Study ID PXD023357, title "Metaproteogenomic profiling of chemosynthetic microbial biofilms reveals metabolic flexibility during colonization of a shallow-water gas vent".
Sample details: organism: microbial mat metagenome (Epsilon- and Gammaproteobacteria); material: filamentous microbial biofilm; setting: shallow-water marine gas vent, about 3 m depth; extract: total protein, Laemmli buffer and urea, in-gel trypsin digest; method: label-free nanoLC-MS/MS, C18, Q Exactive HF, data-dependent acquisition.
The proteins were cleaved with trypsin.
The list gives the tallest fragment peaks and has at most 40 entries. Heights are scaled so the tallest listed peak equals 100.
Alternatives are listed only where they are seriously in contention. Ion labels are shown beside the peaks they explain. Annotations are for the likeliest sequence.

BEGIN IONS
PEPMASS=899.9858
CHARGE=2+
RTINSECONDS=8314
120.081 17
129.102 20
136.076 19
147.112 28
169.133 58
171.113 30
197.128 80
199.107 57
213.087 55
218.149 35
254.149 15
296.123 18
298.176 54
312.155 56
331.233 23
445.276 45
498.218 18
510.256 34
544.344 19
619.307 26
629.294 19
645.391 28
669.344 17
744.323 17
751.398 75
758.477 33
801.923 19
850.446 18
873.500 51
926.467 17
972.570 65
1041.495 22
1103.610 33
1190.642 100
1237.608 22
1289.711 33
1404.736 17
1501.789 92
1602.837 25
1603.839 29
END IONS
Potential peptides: unidentified
Neutral mass: 1797.957 Da